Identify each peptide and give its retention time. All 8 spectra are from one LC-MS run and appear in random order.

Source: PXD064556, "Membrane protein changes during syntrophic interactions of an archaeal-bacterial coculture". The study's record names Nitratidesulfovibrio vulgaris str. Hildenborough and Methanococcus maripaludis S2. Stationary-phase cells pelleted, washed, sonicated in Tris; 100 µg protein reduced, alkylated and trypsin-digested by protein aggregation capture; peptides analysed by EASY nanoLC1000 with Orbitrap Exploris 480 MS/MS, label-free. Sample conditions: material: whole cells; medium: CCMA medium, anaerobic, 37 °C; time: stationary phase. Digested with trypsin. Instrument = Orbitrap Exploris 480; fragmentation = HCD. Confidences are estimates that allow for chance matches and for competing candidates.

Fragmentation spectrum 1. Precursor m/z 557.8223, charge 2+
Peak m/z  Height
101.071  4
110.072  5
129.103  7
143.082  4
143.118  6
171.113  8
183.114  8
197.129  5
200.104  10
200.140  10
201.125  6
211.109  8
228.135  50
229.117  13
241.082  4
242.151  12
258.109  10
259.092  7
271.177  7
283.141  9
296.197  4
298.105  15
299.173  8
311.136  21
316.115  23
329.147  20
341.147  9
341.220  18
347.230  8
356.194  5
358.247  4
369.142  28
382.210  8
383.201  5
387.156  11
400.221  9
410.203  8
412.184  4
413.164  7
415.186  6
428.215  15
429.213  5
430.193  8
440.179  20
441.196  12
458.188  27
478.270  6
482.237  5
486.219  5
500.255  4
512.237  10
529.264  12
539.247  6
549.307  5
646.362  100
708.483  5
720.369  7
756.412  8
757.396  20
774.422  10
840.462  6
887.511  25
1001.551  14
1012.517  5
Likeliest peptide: INLQPAMSLK (confident)
Ions assigned: 347.230 (y3 +SLK) | 478.270 (y4 +M) | 549.307 (y5 +A) | 646.362 (y6 +P) | 774.422 (y7 +Q) | 887.511 (y8 +L) | 1001.551 (y9 +N) | 228.135 (b2 +IN) | 341.220 (b3 +L) | 129.103 (y1-H2O) | 756.412 (y7-H2O) | 757.396 (y7-NH3) | 211.109 (b2-NH3) | 200.140 (a2) | 356.194 (int. NLQ) | 500.255 (int. PAMSL) | 101.071 (imm Q)
Retention time: 26.8 min

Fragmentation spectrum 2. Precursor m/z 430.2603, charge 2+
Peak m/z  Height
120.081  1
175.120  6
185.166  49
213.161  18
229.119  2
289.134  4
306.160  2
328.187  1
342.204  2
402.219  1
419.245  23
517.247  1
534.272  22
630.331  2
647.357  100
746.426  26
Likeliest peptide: IVLDIMR (confident)
Ions assigned: 175.120 (y1 +R) | 306.160 (y2 +M) | 419.245 (y3 +I) | 534.272 (y4 +D) | 647.357 (y5 +L) | 746.426 (y6 +V) | 213.161 (b2 +IV) | 289.134 (y2-NH3) | 402.219 (y3-NH3) | 517.247 (y4-NH3) | 630.331 (y5-NH3) | 185.166 (a2) | 229.119 (int. LD) | 328.187 (int. VLD) | 342.204 (int. LDI)
Retention time: 29.7 min

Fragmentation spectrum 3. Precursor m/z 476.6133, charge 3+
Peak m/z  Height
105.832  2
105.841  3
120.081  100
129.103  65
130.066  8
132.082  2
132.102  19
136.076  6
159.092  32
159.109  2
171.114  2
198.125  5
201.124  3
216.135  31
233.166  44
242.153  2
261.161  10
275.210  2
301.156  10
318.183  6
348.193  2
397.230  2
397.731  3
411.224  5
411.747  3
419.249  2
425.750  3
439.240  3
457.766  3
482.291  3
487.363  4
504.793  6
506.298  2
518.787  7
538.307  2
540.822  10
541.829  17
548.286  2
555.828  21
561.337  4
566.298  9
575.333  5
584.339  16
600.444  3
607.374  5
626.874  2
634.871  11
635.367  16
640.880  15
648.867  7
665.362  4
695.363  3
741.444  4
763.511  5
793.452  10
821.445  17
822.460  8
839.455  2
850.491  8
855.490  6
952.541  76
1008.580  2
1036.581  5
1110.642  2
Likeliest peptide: FLSKPNARPVWL (confident)
Ions assigned: 132.102 (y1 +L) | 318.183 (y2 +W) | 741.444 (y6) | 855.490 (y7 +N) | 952.541 (y8 +P) | 540.822 (y9++ +K) | 584.339 (y10++ +S) | 640.880 (y11++ +L) | 261.161 (b2 +FL) | 348.193 (b3 +S) | 457.766 (b8++) | 506.298 (b9++ +P) | 1110.642 (b10 +V) | 555.828 (b10++) | 648.867 (b11++ +W) | 575.333 (y10-H2O++) | 233.166 (a2) | 198.125 (int. SK-H2O) | 201.124 (int. LS) | 216.135 (int. SK) | 439.240 (int. PNAR) | 635.367 (int. PNARPV) | 120.081 (imm F) | 159.092 (imm W)
Retention time: 28.5 min

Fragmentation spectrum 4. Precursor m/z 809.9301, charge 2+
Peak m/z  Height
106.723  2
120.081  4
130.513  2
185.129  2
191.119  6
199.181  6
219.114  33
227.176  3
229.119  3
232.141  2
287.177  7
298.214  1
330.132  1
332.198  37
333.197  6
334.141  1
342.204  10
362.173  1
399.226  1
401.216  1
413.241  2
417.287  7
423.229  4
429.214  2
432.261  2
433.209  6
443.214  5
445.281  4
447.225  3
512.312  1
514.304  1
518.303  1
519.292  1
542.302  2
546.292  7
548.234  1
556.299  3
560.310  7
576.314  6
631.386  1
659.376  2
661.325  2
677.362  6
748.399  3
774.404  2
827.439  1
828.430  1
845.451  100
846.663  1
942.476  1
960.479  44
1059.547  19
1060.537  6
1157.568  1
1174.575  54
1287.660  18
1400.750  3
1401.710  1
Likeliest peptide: FALIDVDPATGSVTGR (confident)
Ions assigned: 232.141 (y2 +GR) | 432.261 (y4 +VT) | 519.292 (y5 +S) | 576.314 (y6 +G) | 677.362 (y7 +T) | 748.399 (y8 +A) | 845.451 (y9 +P) | 423.229 (y9++) | 960.479 (y10 +D) | 1059.547 (y11 +V) | 1174.575 (y12 +D) | 1287.660 (y13 +I) | 1400.750 (y14 +L) | 219.114 (b2 +FA) | 332.198 (b3 +L) | 445.281 (b4 +I) | 560.310 (b5 +D) | 659.376 (b6 +V) | 774.404 (b7 +D) | 827.439 (y9-H2O) | 828.430 (y9-NH3) | 542.302 (b5-H2O) | 191.119 (a2) | 417.287 (a4) | 631.386 (a6) | 185.129 (int. AL) | 199.181 (int. LI-CO) | 227.176 (int. LI) | 229.119 (int. ID) | 298.214 (int. ALI) | 330.132 (int. DVD) | 342.204 (int. LID) | 413.241 (int. ALID) | 443.214 (int. IDVD) | 120.081 (imm F)
Retention time: 34.2 min

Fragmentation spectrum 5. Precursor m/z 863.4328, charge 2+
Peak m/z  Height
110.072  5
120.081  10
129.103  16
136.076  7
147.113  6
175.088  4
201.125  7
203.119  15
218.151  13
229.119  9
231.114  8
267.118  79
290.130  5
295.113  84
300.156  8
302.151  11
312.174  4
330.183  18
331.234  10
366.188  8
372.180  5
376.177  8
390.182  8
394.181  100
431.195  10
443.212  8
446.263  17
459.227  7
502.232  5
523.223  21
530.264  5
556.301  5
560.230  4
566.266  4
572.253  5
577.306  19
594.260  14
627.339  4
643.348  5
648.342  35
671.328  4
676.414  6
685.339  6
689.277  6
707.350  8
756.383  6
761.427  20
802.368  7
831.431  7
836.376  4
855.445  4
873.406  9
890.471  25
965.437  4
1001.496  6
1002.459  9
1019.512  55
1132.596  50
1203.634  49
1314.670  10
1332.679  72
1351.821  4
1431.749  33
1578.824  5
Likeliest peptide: M(+15.99)FVEALEEIAMDIAK (confident)
Ions assigned: 147.113 (y1 +K) | 218.151 (y2 +A) | 331.234 (y3 +I) | 446.263 (y4 +D) | 577.306 (y5 +M) | 648.342 (y6 +A) | 761.427 (y7 +I) | 890.471 (y8 +E) | 1019.512 (y9 +E) | 1132.596 (y10 +L) | 1203.634 (y11 +A) | 1332.679 (y12 +E) | 1431.749 (y13 +V) | 1578.824 (y14 +F) | 295.113 (b2 +M(+15.99)F) | 394.181 (b3 +V) | 523.223 (b4 +E) | 594.260 (b5 +A) | 707.350 (b6 +L) | 965.437 (b8 +EE) | 129.103 (y1-H2O) | 201.125 (y2-NH3) | 1001.496 (y9-H2O) | 1314.670 (y12-H2O) | 231.114 (b2-CH4SO) | 330.183 (b3-CH4SO) | 459.227 (b4-CH4SO) | 530.264 (b5-CH4SO) | 643.348 (b6-CH4SO) | 267.118 (a2) | 366.188 (a3) | 566.266 (a5) | 831.431 (p-CH4SO++) | 229.119 (int. VE) | 300.156 (int. VEA) | 372.180 (int. LEE) | 431.195 (int. IAMD) | 120.081 (imm F)
Retention time: 55.7 min

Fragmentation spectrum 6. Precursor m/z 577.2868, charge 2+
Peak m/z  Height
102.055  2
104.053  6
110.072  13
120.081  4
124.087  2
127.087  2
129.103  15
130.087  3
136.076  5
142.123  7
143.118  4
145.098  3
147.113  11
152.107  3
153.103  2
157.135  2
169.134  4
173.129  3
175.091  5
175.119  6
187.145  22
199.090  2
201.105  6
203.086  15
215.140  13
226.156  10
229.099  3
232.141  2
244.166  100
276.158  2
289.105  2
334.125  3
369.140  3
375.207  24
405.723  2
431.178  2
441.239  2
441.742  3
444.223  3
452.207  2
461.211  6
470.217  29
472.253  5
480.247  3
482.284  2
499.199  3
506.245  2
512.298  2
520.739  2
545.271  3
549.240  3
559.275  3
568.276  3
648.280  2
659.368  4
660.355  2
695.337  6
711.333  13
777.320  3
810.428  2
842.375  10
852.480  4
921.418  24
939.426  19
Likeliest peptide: LTPM(+15.99)SQGFEK (confident)
Ions assigned: 147.113 (y1 +K) | 276.158 (y2 +E) | 480.247 (y4 +GF) | 695.337 (y6 +SQ) | 842.375 (y7 +M(+15.99)) | 939.426 (y8 +P) | 470.217 (y8++) | 520.739 (y9++ +T) | 215.140 (b2 +LT) | 129.103 (y1-H2O) | 130.087 (y1-NH3) | 921.418 (y8-H2O) | 461.211 (y8-H2O++) | 187.145 (a2) | 568.276 (p-H2O++) | 102.055 (imm E) | 104.053 (imm M) | 120.081 (imm F)
Retention time: 18.6 min

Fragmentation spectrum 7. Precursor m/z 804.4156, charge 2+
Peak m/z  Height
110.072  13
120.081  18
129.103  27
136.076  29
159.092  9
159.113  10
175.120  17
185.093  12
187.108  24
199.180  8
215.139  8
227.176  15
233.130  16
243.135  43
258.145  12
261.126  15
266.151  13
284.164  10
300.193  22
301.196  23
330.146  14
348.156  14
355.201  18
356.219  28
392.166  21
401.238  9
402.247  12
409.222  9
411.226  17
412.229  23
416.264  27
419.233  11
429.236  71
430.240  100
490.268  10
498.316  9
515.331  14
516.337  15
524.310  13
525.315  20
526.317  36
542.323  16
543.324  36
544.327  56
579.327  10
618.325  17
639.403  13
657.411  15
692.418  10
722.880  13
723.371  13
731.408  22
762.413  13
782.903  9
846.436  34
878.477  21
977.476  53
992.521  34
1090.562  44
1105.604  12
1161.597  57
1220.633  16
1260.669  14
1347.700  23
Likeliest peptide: YPSVALMDLSDGLAR (confident)
Ions assigned: 175.120 (y1 +R) | 416.264 (y4 +GLA) | 618.325 (y6 +SD) | 731.408 (y7 +L) | 846.436 (y8 +D) | 977.476 (y9 +M) | 1090.562 (y10 +L) | 1161.597 (y11 +A) | 1260.669 (y12 +V) | 1347.700 (y13 +S) | 722.880 (y14++ +P) | 261.126 (b2 +YP) | 348.156 (b3 +S) | 330.146 (b3-H2O) | 233.130 (a2) | 258.145 (int. SVA) | 266.151 (int. PSV-H2O) | 284.164 (int. PSV) | 355.201 (int. PSVA) | 136.076 (imm Y)
Retention time: 38.4 min

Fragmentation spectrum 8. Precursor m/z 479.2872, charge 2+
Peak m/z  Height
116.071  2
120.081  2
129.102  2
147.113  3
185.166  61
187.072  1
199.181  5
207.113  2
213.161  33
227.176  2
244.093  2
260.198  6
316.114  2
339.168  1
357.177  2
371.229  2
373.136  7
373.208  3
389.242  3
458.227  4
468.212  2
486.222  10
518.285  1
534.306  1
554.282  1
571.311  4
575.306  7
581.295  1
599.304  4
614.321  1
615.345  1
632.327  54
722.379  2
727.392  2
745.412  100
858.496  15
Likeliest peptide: VLLGGEEIK (confident)
Ions assigned: 147.113 (y1 +K) | 260.198 (y2 +I) | 389.242 (y3 +E) | 518.285 (y4 +E) | 575.306 (y5 +G) | 632.327 (y6 +G) | 745.412 (y7 +L) | 373.208 (y7++) | 858.496 (y8 +L) | 213.161 (b2 +VL) | 129.102 (y1-H2O) | 371.229 (y3-H2O) | 614.321 (y6-H2O) | 185.166 (a2) | 187.072 (int. GE) | 199.181 (int. LL-CO) | 227.176 (int. LL) | 244.093 (int. GGE) | 316.114 (int. GEE) | 357.177 (int. LGGE) | 373.136 (int. GGEE)
Retention time: 22.1 min